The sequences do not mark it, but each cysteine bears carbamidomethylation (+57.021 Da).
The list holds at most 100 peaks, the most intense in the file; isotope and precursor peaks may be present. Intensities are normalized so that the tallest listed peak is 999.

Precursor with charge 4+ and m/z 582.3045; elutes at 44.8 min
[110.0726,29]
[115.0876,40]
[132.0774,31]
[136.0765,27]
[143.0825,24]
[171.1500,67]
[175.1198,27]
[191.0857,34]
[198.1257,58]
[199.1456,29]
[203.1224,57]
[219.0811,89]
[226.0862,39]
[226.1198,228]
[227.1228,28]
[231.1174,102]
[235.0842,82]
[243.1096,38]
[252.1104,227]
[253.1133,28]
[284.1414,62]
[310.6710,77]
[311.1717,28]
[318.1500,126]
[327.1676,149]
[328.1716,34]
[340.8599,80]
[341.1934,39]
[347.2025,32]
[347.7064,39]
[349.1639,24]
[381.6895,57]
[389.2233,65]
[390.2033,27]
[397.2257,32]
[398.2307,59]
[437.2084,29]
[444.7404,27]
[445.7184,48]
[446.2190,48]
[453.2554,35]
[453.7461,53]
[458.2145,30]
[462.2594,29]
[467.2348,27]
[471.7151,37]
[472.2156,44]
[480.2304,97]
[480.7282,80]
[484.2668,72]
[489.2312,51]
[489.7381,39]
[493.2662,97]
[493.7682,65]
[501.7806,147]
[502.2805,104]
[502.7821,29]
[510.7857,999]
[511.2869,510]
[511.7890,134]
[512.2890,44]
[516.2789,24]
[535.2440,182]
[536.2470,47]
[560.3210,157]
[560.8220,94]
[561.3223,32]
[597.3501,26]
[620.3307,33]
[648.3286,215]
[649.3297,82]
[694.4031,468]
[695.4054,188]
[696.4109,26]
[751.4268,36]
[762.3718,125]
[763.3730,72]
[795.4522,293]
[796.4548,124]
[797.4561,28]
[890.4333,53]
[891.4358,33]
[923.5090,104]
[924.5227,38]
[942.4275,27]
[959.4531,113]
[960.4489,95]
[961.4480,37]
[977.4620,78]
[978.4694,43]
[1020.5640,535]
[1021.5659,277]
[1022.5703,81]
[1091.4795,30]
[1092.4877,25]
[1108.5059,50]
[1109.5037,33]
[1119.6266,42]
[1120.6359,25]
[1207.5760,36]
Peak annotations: 110.0726 H immonium, 171.1500 internal VV-CO, 175.1198 y1, 191.0857 internal SM-CO, 198.1257 internal PQ-CO, 199.1456 internal VV, 203.1224 internal MV-CO, 219.0811 internal SM, 226.1198 internal PQ, 227.1228 internal PQ isotope, 231.1174 internal MV, 235.0842 b2-NH3, 243.1096 internal NQ, 252.1104 b2, 253.1133 b2 isotope, 284.1414 internal PW, 318.1500 internal SMV, 327.1676 internal PQT, 328.1716 internal PQT isotope, 340.8599 y9+++, 341.1934 y9+++ isotope, 347.2025 y3, 347.7064 y6++, 349.1639 b3, 381.6895 b6++, 389.2233 y7-H2O++, 397.2257 internal PWI, 398.2307 y7++, 437.2084 b7-NH3++, 445.7184 b7++, 446.2190 b7++ isotope, 453.2554 y8-H2O++, 453.7461 y8-NH3++, 462.2594 y8++, 467.2348 y4-NH3, 480.2304 b8-H2O++, 480.7282 b8-H2O++ isotope, 484.2668 y4, 489.2312 b8++, 501.7806 y9-H2O++, 502.2805 y9-H2O++ isotope, 502.7821 y9-H2O++ 2nd isotope, 510.7857 y9++, 511.2869 y9++ isotope, 511.7890 y9++ 2nd isotope, 512.2890 y9++ 3rd isotope, 535.2440 b4, 536.2470 b4 isotope, 560.3210 y10++, 560.8220 y10++ isotope, 561.3223 y10++ 2nd isotope, 597.3501 y5, 620.3307 a5, 648.3286 b5, 649.3297 b5 isotope, 694.4031 y6, 695.4054 y6 isotope, 696.4109 y6 2nd isotope, 762.3718 b6, 763.3730 b6 isotope, 795.4522 y7, 796.4548 y7 isotope, 797.4561 y7 2nd isotope, 890.4333 b7, 891.4358 b7 isotope, 923.5090 y8, 959.4531 b8-H2O, 960.4489 b8-H2O isotope, 961.4480 b8-H2O 2nd isotope, 977.4620 b8, 978.4694 b8 isotope, 1020.5640 y9, 1021.5659 y9 isotope, 1022.5703 y9 2nd isotope, 1091.4795 b9-NH3, 1092.4877 b9-NH3 isotope, 1108.5059 b9, 1109.5037 b9 isotope, 1119.6266 y10, 1120.6359 y10 isotope, 1207.5760 b10
Best hit: NHPWINQSMVVPQTPLHTAR
Match confidence: near certain, 99%
Calculated monoisotopic mass: 2325.1801 Da
Precursor error: +3.8 ppm
Protein: MAP kinase-activated protein kinase 3 (MAPKAPK3, Q16644)
Position in protein: 300-319
Observed mass: 2325.189 Da
Residues whose order the peaks leave open: N1-H2, T18-A19

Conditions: Sample origin: Homo sapiens. The fragmentation method was HCD.